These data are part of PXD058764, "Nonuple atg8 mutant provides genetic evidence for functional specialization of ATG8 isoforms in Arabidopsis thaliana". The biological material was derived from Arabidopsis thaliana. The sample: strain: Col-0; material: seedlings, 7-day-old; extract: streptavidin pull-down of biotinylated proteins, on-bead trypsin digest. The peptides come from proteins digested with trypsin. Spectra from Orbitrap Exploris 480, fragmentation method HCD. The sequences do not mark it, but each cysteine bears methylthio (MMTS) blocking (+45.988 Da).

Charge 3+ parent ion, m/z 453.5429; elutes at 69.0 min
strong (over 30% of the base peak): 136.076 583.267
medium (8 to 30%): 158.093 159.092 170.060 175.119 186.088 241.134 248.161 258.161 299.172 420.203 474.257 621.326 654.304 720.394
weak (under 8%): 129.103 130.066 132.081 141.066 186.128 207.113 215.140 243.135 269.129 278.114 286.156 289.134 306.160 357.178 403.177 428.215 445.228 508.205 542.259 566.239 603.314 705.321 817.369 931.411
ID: NALENYAYNMR [high, 99%]
Modifications: none; Monoisotopic mass: 1357.6085 Da; Bonds covered: 9 of 10; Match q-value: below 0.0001; Neutral mass: 1357.607 Da
Annotation: 136.08 -> immonium Y, 158.09 -> a2, 175.12 -> y1, 186.09 -> b2, 215.14 -> internal LE-CO, 243.14 -> internal LE, 278.11 -> internal NY, 289.13 -> y2-NH3, 299.17 -> b3, 306.16 -> y2, 357.18 -> internal LEN, 403.18 -> y3-NH3, 420.20 -> y3, 428.22 -> b4, 542.26 -> b5, 566.24 -> y4-NH3, 583.27 -> y4, 654.30 -> y5, 705.32 -> b6, 817.37 -> y6, 931.41 -> y7